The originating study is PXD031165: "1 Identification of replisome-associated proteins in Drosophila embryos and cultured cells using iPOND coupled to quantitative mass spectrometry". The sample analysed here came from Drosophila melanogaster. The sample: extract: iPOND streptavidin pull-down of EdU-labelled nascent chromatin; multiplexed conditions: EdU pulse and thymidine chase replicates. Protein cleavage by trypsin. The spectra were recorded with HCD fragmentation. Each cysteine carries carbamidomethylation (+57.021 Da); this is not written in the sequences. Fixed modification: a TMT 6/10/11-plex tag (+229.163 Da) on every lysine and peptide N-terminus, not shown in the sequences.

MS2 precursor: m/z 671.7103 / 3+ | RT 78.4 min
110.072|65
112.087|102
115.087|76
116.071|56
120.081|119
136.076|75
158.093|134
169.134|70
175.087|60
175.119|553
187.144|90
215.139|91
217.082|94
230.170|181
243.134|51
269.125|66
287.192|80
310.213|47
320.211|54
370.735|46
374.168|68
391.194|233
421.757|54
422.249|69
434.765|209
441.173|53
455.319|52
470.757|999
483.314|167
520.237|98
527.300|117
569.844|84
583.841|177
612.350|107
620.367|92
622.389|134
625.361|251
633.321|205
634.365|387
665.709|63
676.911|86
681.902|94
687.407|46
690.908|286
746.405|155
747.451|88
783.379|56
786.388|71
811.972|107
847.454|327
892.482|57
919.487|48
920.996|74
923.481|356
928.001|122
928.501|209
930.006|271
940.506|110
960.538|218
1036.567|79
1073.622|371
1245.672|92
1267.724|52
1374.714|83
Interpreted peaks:
* 470.757 = b7²⁺
* 175.119 = y1
* 634.365 = b10²⁺
* 1073.622 = y9
* 923.481 = b7-NH3
* 847.454 = y7
* 690.908 = b11²⁺
* 625.361 = b10-H2O²⁺
* 391.194 = y3
* 960.538 = y8
* 633.321 = y5
* 230.170 = tag ion
* 583.841 = b9²⁺
* 483.314 = b3
* 746.405 = y6
* 622.389 = b4-NH3
* 158.093 = y1-NH3
* 527.300 = b8²⁺
* 940.506 = b7
* 811.972 = b13²⁺
* 112.087 = imm. R-NH3
* 520.237 = y4
* 217.082 = int ES
* 681.902 = b11-H2O²⁺
* 1245.672 = y11
* 215.139 = int LT
* 187.144 = int LT-CO
* 747.451 = b12²⁺
* 1374.714 = y12
* 287.192 = b1
* 1036.567 = b8-NH3
* 374.168 = y3-NH3
* 665.709 = precursor-H2O³⁺
* 320.211 = b4²⁺
* 1267.724 = b10
* 455.319 = a3
* 243.134 = int LE
Proposed sequence: GPVREGDILTLLESER (confidence 99%)
Precursor mass error: -0.7 ppm; Intensity explained: 74%; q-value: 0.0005; Protein's organism: Drosophila melanogaster; Observed mass: 2012.109 Da